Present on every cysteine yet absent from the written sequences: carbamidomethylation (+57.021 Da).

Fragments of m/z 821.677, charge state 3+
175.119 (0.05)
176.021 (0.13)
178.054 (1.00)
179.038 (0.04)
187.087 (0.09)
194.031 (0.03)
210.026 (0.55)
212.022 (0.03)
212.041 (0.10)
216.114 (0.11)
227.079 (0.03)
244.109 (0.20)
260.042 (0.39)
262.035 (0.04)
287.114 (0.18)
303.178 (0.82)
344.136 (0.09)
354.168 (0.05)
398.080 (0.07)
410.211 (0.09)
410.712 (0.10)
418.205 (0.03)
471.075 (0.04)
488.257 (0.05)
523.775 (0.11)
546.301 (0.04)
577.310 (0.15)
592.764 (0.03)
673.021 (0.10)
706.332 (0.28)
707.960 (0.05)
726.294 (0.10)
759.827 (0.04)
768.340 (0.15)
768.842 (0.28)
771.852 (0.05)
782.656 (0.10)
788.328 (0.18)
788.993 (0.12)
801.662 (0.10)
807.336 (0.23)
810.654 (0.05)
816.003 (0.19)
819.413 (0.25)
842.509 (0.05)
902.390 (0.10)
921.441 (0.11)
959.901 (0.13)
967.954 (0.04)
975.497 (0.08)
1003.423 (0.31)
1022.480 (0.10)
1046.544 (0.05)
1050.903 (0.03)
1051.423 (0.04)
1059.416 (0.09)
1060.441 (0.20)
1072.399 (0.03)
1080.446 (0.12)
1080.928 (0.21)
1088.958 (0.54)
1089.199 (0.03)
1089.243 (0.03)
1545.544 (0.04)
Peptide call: (carb)-GWGNSDCTHDEDAGVICKDQR, probability 70%
Marked peaks:
mz,ion
175.119,y1
216.114,int(WG-CO)
244.109,int(WG)
287.114,b2
303.178,y2
344.136,b3
410.211,y6++
418.205,y3
488.257,y8++
523.775,y9++
546.301,y4
706.332,y5
771.852,y13++
788.328,y20+++
816.003,precursor-NH3+++
819.413,y6
902.390,y15++
959.901,y16++
975.497,y8
1003.423,y17++
1046.544,y9
1060.441,y18++
1072.399,b19-NH3++
1080.446,y19-NH3++
1080.928,b19++
1088.958,y19++
1545.544,b14

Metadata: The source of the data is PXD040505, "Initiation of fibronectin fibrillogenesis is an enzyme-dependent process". Organism of origin: Homo sapiens. The enzyme used for digestion was trypsin. Which fragmentation method? HCD.